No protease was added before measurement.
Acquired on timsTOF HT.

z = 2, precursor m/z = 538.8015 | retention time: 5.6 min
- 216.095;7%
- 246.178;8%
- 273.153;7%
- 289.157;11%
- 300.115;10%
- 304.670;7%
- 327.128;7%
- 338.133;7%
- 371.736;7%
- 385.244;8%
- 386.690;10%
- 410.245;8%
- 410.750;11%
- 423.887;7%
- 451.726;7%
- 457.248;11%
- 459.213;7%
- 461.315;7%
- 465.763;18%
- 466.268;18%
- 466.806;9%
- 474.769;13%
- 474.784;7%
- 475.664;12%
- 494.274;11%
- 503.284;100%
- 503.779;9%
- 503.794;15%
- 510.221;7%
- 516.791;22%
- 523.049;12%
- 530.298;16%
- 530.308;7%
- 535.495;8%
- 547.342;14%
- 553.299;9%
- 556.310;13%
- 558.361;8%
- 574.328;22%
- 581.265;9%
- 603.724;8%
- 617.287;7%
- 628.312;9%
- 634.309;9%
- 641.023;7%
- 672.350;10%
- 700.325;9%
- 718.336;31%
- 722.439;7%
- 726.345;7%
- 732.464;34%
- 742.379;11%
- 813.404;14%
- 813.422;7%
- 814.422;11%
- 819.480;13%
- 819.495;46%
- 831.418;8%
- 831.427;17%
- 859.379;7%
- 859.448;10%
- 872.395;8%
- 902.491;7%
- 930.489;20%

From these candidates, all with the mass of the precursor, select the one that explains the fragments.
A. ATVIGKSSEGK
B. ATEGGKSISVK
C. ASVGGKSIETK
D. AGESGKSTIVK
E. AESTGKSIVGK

D - AGESGKSTIVK. Matches (b and y ions) = 3 for A, 4 for B, 2 for C, 11 for D and 2 for E.

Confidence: 0.99
Peak identities:
mz,ion
246.178,y2
547.342,y5
732.464,y7
819.495,y8
410.245,y8^2
474.769,y9^2
503.284,y10^2
617.287,b7
718.336,b8
831.418,b9
930.489,b10
530.308,y5-NH3
465.763,y9-H2O^2
494.274,y10-H2O^2
327.128,b4-H2O
700.325,b8-H2O
813.404,b9-H2O
902.491,a10
530.298,precursor-NH3^2
273.153,int(SGK)
466.268,y9-H2O^2 13C